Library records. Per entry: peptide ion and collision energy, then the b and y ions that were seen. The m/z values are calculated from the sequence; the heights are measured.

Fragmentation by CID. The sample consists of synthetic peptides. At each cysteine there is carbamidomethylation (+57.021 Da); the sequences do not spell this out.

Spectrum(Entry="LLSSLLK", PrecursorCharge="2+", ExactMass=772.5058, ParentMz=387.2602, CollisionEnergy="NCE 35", mz=[147.113, 227.175, 314.207, 373.281, 460.313, 547.345, 627.408, 660.429], abundance=[20, 330, 10, 10, 20, 999, 20, 80], label=["y1", "b2", "b3", "y3", "y4", "y5", "b6", "y6"])

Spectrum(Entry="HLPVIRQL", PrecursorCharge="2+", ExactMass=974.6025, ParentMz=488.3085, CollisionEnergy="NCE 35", mz=[224.139, 251.150, 363.237, 419.779, 422.761, 725.467, 838.551], abundance=[20, 579, 10, 30, 40, 999, 20], label=["b4^2", "b2", "y6^2", "y7^2", "b7^2", "y6", "y7"])

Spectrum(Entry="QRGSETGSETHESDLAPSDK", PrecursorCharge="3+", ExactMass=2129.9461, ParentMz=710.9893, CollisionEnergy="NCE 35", mz=[262.140, 285.167, 342.188, 349.172, 358.670, 402.186, 429.220, 446.225, 466.707, 517.262, 549.757, 558.263, 585.760, 600.281, 630.346, 650.282, 659.311, 693.798, 716.332, 736.829, 745.373, 751.311, 787.352, 803.364, 807.853, 832.405, 843.372, 851.874, 891.898, 895.390, 923.901, 932.407, 935.414, 961.447, 992.928, 1001.951, 1033.454, 1098.506, 1170.513, 1199.554], abundance=[60, 20, 10, 80, 10, 10, 50, 779, 30, 220, 350, 110, 190, 220, 370, 220, 90, 400, 30, 50, 140, 639, 160, 50, 410, 490, 999, 20, 30, 10, 40, 290, 50, 410, 220, 20, 200, 120, 20, 30], label=["y2", "b2", "b3", "y3", "b7^2", "b8^2", "b4", "y4", "b9^2", "y5", "y10^2", "b5", "b11^2", "y11^2", "y6", "b12^2", "b6", "b13^2", "b7", "y14^2", "y7", "b14^2", "y15^2", "b8", "b15^2", "y8", "b16^2", "y16^2", "b17^2", "y17^2", "y18^2", "b9", "b18^2", "y9", "b19^2", "y19^2", "b10", "y10", "b11", "y11"])

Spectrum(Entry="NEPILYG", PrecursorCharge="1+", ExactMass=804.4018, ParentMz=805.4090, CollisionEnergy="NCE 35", mz=[341.146, 352.187, 454.230, 562.324, 567.314, 730.377], abundance=[30, 10, 100, 599, 539, 999], label=["b3", "y3", "b4", "y5", "b5", "b6"])

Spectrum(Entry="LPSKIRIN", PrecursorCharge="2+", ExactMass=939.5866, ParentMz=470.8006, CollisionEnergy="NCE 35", mz=[211.144, 246.145, 270.181, 298.176, 322.216, 348.232, 365.732, 402.246, 404.774, 414.259, 426.271, 515.330, 539.355, 643.425, 695.456, 730.457, 808.540, 827.510], abundance=[146, 24, 24, 158, 24, 61, 134, 61, 207, 999, 85, 146, 12, 49, 24, 183, 24, 24], label=["b2", "y2", "b5^2", "b3", "y5^2", "b6^2", "y6^2", "y3", "b7^2", "y7^2", "b4", "y4", "b5", "y5", "b6", "y6", "b7", "y7"])

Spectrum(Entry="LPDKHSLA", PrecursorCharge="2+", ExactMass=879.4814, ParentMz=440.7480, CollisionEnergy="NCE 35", mz=[203.139, 211.144, 290.171, 326.171, 335.680, 339.682, 384.206, 396.224, 427.230, 454.266, 555.325, 591.325, 670.352, 678.357, 767.405], abundance=[20, 30, 10, 40, 50, 110, 999, 669, 40, 40, 60, 10, 150, 70, 100], label=["y2", "b2", "y3", "b3", "y6^2", "b6^2", "y7^2", "b7^2", "y4", "b4", "y5", "b5", "y6", "b6", "y7"])

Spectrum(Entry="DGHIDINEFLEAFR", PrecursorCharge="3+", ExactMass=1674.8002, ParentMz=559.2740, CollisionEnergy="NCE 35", mz=[175.119, 261.637, 318.179, 322.187, 383.180, 391.713, 393.224, 423.199, 447.701, 456.235, 513.256, 521.235, 522.267, 538.226, 569.798, 577.777, 627.312, 635.351, 642.299, 651.310, 677.817, 683.854, 751.352, 752.383, 765.353, 780.894, 782.420, 894.395, 911.462, 1025.505, 1041.464, 1154.548], abundance=[40, 40, 150, 180, 50, 180, 350, 30, 200, 40, 310, 579, 999, 120, 60, 280, 20, 579, 230, 60, 140, 20, 100, 30, 60, 10, 150, 270, 30, 20, 170, 10], label=["y1", "y4^2", "y5^2", "y2", "b7^2", "y6^2", "y3", "b4", "b8^2", "y7^2", "y8^2", "b9^2", "y4", "b5", "y9^2", "b10^2", "y10^2", "y5", "b11^2", "b6", "b12^2", "y11^2", "b13^2", "y12^2", "b7", "y13^2", "y6", "b8", "y7", "y8", "b9", "b10"])

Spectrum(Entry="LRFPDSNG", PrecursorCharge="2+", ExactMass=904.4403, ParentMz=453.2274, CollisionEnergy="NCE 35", mz=[190.082, 270.192, 277.114, 358.690, 392.141, 415.711, 417.261, 489.194, 629.341, 636.262, 716.373], abundance=[87, 348, 87, 87, 43, 999, 217, 130, 304, 348, 217], label=["y2", "b2", "y3", "b6^2", "y4", "b7^2", "b3", "y5", "b5", "y6", "b6"])

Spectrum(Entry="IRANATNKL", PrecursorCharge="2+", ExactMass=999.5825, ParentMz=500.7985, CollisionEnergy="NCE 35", mz=[260.197, 270.192, 341.230, 374.240, 435.251, 444.257, 455.272, 475.287, 526.310, 627.357, 731.405, 741.400, 869.495], abundance=[146, 104, 42, 62, 229, 958, 146, 83, 333, 708, 83, 999, 125], label=["y2", "b2", "b3", "y3", "b8^2", "y8^2", "b4", "y4", "b5", "b6", "y7", "b7", "b8"])

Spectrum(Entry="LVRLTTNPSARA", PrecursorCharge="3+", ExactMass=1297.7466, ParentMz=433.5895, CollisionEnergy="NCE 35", mz=[185.134, 251.143, 292.200, 308.164, 317.193, 342.724, 358.688, 369.261, 399.745, 404.225, 409.212, 482.345, 491.788, 501.278, 583.393, 593.339, 605.357, 615.321, 684.440, 798.483], abundance=[27, 756, 81, 324, 108, 54, 162, 108, 324, 243, 54, 135, 27, 999, 270, 54, 135, 162, 216, 216], label=["b3^2", "y5^2", "b5^2", "y6^2", "y3", "b6^2", "y7^2", "b3", "b7^2", "y4", "y8^2", "b4", "b9^2", "y5", "b5", "y11^2", "b11^2", "y6", "b6", "b7"])